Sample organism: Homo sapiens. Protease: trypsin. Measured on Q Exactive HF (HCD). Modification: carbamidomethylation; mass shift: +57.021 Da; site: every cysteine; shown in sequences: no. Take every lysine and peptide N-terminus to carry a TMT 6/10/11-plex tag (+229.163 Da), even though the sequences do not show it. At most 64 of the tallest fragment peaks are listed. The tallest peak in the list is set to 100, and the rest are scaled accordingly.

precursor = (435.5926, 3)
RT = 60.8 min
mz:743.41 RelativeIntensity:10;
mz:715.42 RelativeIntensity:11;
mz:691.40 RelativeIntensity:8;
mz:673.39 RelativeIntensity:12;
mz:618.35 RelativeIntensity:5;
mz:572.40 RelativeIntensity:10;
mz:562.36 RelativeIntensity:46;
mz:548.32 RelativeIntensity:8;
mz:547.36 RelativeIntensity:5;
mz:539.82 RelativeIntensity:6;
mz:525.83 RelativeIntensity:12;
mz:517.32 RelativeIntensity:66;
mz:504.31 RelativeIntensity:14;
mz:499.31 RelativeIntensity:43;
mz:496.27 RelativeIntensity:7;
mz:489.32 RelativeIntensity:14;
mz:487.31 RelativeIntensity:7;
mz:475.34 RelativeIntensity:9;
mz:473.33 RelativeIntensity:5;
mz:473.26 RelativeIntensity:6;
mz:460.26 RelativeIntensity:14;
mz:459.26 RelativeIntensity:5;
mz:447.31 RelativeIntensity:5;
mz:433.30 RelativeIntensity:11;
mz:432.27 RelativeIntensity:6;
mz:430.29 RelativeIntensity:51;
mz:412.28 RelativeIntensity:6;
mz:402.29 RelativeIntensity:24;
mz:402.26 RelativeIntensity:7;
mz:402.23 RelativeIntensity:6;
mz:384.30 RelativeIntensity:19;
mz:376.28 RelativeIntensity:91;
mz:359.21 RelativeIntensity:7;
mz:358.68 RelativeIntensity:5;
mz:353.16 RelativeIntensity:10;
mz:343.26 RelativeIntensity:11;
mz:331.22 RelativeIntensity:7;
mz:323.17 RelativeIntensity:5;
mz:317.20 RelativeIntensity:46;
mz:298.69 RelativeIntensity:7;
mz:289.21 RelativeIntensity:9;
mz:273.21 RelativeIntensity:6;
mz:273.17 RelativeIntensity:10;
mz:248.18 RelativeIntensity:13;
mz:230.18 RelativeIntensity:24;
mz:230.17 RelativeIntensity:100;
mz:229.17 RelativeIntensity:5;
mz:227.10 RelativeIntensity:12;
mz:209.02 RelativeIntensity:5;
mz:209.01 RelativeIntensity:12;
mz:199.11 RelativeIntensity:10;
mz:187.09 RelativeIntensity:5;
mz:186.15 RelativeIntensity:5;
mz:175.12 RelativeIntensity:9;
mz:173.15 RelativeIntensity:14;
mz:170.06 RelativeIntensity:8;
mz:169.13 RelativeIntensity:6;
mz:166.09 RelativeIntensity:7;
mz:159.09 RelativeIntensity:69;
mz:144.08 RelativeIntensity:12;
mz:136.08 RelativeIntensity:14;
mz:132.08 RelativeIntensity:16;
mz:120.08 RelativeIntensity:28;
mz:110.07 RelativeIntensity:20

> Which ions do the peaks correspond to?
159.09: imm. W
199.11: int PE-CO
227.10: int PE
230.17: tag ion
273.17: y2-NH3++
289.21: a1+
317.20: b1+
376.28: y1+
402.29: a2+
412.28: b2-H2O+
430.29: b2+
489.32: a3+
499.31: b3-H2O+
517.32: b3+
562.36: y2+
673.39: y3-H2O+
691.40: y3+
715.42: a5+
743.41: b5+

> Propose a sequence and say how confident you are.
  SISPEWK, probability 99%

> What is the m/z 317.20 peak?
m/z 317.20 corresponds to b1+, i.e. the first residue (S), charge 1+.